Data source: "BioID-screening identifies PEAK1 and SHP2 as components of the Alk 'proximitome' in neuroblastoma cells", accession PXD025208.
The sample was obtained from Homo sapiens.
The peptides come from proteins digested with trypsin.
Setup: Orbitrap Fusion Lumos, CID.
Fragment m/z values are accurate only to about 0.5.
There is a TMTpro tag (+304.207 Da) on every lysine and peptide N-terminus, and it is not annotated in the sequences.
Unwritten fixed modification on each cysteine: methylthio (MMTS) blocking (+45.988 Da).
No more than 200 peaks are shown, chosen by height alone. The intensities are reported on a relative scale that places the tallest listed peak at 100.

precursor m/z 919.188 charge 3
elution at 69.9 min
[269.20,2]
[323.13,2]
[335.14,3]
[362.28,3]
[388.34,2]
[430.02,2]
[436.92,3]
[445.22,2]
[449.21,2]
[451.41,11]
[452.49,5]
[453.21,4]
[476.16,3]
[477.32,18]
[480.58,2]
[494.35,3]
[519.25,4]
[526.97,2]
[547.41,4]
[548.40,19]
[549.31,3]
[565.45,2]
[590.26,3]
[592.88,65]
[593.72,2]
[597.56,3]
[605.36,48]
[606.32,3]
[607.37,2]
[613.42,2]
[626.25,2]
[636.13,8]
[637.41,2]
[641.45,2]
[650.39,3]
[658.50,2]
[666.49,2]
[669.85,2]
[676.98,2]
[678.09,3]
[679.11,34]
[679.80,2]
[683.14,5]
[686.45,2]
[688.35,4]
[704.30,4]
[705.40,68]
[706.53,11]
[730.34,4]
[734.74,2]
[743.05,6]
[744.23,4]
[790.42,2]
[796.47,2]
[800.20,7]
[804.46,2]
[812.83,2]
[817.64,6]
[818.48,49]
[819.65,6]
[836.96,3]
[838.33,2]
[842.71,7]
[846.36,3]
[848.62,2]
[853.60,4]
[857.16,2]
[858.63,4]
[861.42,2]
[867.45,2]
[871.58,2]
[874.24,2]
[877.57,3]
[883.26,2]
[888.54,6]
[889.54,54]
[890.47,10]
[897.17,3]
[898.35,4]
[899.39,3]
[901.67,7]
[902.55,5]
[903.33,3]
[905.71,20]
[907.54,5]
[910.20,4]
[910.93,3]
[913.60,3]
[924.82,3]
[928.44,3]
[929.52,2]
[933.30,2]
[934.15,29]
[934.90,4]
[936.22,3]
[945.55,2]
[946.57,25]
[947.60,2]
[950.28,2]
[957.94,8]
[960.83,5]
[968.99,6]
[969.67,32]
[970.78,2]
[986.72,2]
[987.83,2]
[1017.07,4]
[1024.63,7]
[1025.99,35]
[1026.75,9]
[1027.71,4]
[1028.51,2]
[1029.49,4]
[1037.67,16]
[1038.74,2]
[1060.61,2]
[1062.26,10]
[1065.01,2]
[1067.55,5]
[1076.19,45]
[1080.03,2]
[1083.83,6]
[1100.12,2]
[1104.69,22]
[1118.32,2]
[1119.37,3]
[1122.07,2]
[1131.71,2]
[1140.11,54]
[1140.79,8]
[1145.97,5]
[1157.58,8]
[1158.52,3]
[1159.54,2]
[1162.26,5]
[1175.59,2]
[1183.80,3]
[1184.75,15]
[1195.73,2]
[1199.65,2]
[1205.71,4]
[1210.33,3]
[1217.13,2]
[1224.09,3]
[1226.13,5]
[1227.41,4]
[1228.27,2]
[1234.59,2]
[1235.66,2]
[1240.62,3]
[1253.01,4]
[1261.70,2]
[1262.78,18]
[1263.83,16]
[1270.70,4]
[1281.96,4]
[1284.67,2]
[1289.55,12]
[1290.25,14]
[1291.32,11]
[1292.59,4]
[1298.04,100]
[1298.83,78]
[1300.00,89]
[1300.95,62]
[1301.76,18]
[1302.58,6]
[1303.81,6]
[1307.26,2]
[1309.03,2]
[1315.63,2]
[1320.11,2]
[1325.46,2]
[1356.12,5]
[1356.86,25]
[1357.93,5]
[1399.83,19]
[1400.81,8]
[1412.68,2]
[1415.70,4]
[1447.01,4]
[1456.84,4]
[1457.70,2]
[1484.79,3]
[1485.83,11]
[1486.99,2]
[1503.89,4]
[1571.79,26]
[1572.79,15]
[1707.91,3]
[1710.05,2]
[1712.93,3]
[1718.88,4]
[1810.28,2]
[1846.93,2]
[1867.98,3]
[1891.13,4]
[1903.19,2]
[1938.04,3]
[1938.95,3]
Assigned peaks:
y1 +K 451.41
y2 +P 548.40
y3 +G 605.36
y4 +K 1037.67
y5 +F 1184.75
y5^2 592.88
y6 +D 1300.00
y7 +G 1356.86
y7^2 679.11
y8 +E 1485.83
y10 +NL 1712.93
y10^2 857.16
y11^2 +P 905.71
y12^2 +G 934.15
y13 +A 1938.04
y13^2 969.67
y14^2 +I 1025.99
y16^2 +LD 1140.11
b1 +G 362.28
b2 +D 477.32
b4 +LD 705.40
b5 +I 818.48
b6 +A 889.54
b7 +G 946.57
b9 +PN 1157.58
b10 +L 1270.70
b11 +E 1399.83
b12 +G 1456.84
b13 +D 1571.79
b14 +F 1718.88
b15^2 +K 1076.19
b16^2 +G 1104.69
y2 isotope 549.31
y3 isotope 606.32
b4 isotope 706.53
b5 isotope 819.65
b6 isotope 890.47
b7 isotope 947.60
y4 isotope 1038.74
b9 isotope 1158.52
y6 isotope 1300.95
y7 isotope 1357.93
b11 isotope 1400.81
b12 isotope 1457.70
y8 isotope 1486.99
b13 isotope 1572.79
y13 isotope 1938.95
Suggested sequence: GDLDIAGPNLEGDFKGPK [99%]
Modified residues: only the fixed ones | Chemical formula: C105[13C]21H202N24[15N]6O37 | Calculated monoisotopic mass: 2754.5374 Da | Share of listed intensity explained: 58% | Bond coverage: 16 of 17 | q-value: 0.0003 | Species: Homo sapiens | Order not shown by the fragments: L3-D4